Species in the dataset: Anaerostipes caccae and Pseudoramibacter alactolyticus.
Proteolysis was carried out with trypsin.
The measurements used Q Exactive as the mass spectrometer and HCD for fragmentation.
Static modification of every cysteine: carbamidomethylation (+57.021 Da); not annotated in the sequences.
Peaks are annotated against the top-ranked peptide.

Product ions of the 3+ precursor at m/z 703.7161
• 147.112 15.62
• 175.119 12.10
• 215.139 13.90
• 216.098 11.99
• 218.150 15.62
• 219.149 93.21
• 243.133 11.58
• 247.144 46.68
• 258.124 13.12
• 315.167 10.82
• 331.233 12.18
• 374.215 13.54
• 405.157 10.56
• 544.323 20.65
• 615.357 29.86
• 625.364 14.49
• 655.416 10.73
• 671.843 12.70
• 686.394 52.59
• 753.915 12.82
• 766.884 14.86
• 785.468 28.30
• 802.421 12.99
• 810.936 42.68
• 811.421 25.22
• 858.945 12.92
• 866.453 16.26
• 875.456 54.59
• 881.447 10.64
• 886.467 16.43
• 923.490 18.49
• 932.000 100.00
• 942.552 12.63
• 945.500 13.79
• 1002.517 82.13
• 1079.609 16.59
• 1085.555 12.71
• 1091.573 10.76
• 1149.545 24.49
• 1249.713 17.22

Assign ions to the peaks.
932.000 -> y17++; 219.149 -> a2; 875.456 -> y16++; 247.144 -> b2; 810.936 -> y15++; 923.490 -> y17-NH3++; 1249.713 -> y12; 1079.609 -> y10; 866.453 -> y16-H2O++; 147.112 -> y1; 218.150 -> y2; 625.364 -> y12++; 215.139 -> int IE-CO; 802.421 -> y15-NH3++; 753.915 -> y14++; 942.552 -> y9; 331.233 -> y3; 243.133 -> int IE; 655.416 -> y7; 881.447 -> b16-NH3++

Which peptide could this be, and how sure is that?
FVIENEQGLHMRPAGVLAK
Match confidence: secure, 99%
Other possibilities: -
Probably mixed in: AWM(+15.99)GCVAAGIAQR (2+, m/z 703.84): 175.119 -> y1; 258.124 -> b2; 374.215 -> y3; 405.157 -> b3; 544.323 -> y5; 615.357 -> y6; 686.394 -> y7; 785.468 -> y8; 1002.517 -> y10; 1149.545 -> y11